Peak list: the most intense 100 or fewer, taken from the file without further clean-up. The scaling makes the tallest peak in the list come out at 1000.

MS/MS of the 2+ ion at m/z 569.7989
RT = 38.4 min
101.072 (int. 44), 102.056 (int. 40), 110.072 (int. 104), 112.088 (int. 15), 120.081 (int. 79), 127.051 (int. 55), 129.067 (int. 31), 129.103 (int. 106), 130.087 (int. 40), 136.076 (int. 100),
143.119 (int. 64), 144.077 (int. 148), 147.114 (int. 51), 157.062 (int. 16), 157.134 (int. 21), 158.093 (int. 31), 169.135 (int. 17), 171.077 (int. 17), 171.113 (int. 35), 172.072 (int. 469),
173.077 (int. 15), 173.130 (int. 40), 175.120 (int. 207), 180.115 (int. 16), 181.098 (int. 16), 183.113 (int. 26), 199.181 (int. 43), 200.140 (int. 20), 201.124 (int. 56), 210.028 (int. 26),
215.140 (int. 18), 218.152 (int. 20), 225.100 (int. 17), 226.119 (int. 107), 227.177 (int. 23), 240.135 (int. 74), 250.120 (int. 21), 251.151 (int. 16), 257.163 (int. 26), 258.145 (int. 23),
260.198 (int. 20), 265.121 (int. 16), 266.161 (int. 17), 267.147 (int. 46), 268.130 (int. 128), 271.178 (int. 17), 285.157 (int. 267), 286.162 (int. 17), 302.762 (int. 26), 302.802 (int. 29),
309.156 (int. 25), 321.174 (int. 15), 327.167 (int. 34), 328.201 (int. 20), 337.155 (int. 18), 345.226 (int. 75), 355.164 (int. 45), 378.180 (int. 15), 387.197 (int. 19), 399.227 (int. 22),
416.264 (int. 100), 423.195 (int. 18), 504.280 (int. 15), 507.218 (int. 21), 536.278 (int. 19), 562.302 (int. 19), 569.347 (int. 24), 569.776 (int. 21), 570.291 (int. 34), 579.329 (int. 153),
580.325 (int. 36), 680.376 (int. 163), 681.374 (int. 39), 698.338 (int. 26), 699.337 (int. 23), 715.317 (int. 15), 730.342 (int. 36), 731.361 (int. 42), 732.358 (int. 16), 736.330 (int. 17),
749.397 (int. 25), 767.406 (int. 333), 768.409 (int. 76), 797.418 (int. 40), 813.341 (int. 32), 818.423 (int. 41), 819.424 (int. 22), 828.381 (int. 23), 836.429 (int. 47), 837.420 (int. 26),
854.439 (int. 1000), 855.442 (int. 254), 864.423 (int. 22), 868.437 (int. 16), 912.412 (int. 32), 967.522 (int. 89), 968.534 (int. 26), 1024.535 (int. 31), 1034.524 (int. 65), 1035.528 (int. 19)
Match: NGLSSTYAGIR, 99%
Formula: C48H79N15O17
Theoretical neutral mass: 1137.5778 Da
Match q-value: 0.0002
Order taken from the database: N1-G2, G9-I10
Marked peaks:
101.072	int(AG-CO)
112.088	R-NH3 immonium
129.067	int(AG)
136.076	Y immonium
143.119	int(GL-CO)
144.077	a2
158.093	y1-NH3
171.113	int(GL)
172.072	b2
173.077	b2 M+1
173.130	int(LS-CO)
175.120	y1
183.113	int(LS-H2O)
201.124	int(LS)
240.135	int(GLS-H2O)
257.163	a3
258.145	int(GLS)
265.121	int(TY)
267.147	b3-H2O
268.130	b3-NH3
271.178	y2-NH3
285.157	b3
286.162	b3 M+1
328.201	y3-NH3
345.226	y3
355.164	b4-NH3
416.264	y4
562.302	y5-NH3
579.329	y5
680.376	y6
681.374	y6 M+1
749.397	y7-H2O
767.406	y7
768.409	y7 M+1
836.429	y8-H2O
837.420	y8-NH3
854.439	y8
855.442	y8 M+1
967.522	y9
968.534	y9 M+1

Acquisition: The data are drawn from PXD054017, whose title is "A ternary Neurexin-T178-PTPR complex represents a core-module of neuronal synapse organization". Species listed for the study: Mus musculus and Rattus norvegicus. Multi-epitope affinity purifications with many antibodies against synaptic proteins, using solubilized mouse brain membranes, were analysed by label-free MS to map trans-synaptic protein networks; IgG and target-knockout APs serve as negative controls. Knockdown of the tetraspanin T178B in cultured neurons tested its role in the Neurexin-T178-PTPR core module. Protein digestion was performed with trypsin. Tandem mass spectra were obtained by HCD.